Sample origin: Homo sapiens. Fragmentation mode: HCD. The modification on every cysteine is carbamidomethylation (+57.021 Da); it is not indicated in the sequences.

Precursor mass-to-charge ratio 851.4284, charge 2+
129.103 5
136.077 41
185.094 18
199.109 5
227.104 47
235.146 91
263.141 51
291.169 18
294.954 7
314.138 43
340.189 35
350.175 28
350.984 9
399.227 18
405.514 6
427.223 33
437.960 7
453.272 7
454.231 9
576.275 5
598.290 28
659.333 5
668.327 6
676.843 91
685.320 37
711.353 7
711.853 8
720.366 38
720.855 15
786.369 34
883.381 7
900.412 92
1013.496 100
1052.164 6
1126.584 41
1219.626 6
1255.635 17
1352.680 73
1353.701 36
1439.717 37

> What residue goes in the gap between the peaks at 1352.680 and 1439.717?
The interval measures 87.037 and matches serine (S), residue mass 87.032.

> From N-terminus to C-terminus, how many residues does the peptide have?
Peptide length = 16 residues.

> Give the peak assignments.
- 291.169: y3+ +SGK
- 454.231: y4+ +Y
- 598.290: y6+ +GS
- 685.320: y7+ +S
- 786.369: y8+ +T
- 900.412: y9+ +N
- 1013.496: y10+ +L
- 1126.584: y11+ +I
- 1255.635: y12+ +E
- 1352.680: y13+ +P
- 676.843: y13++
- 1439.717: y14+ +S
- 720.366: y14++
- 263.141: b2+ +YV
- 350.175: b3+ +S
- 576.275: b5+ +PE
- 129.103: y1-H2O+
- 883.381: y9-NH3+
- 668.327: y13-NH3++
- 711.353: y14-H2O++
- 711.853: y14-NH3++
- 235.146: a2+
- 185.094: int. SP
- 199.109: int. PE-CO
- 227.104: int. PE
- 314.138: int. SPE
- 340.189: int. PEI
- 427.223: int. SPEI
- 453.272: int. PEIL
- 136.077: imm. Y

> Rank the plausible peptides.
* YVSPEILNTSGSYSGK 99%

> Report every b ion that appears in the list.
b2, b3 and b5.